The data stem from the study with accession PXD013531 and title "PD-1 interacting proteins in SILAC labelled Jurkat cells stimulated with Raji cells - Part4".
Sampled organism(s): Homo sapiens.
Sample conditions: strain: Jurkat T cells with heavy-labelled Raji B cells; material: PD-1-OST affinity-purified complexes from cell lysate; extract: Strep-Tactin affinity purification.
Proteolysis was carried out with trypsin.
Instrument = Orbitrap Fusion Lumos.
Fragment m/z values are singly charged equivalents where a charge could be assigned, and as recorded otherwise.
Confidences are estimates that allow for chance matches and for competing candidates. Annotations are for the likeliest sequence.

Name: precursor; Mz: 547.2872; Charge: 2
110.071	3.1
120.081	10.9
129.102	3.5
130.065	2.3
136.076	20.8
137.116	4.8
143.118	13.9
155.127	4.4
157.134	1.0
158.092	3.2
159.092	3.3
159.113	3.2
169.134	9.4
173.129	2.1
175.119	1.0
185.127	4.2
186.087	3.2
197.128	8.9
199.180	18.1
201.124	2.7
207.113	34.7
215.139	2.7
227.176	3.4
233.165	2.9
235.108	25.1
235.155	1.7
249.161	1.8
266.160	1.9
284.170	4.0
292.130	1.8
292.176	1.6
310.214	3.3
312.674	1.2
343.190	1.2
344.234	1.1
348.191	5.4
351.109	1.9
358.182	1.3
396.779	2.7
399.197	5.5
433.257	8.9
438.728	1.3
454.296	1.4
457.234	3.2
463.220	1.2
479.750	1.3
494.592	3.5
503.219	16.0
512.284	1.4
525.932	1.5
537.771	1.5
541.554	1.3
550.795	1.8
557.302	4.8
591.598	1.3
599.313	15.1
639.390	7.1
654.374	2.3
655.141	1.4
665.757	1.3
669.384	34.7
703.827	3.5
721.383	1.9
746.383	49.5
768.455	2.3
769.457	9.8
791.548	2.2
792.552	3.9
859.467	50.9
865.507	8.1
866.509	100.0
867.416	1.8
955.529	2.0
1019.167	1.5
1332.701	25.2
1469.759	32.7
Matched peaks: y1 +K[Label:13C(6)15N(2)] = 155.127, y2 +E = 284.170, y3 +D = 399.197, y4 +I = 512.284, y5 +S = 599.313, y6 +F = 746.383, y7 +I = 859.467, b2 +AY = 235.108, b3 +I = 348.191, y1-H2O = 137.116, y2-H2O = 266.160, a2 = 207.113, int(FSID) = 463.220, imm. F = 120.081, imm. Y = 136.076
Candidate: AYIFSIDEK[Label:13C(6)15N(2)], firm, 99%
Elemental formula: C45[13C]6H76N8[15N]2O16
Monoisotopic mass: 1092.5583 Da
Mass error: +1.4 ppm
Share of listed intensity explained: 37%
Bonds covered: 7 of 8
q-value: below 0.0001
Species: Homo sapiens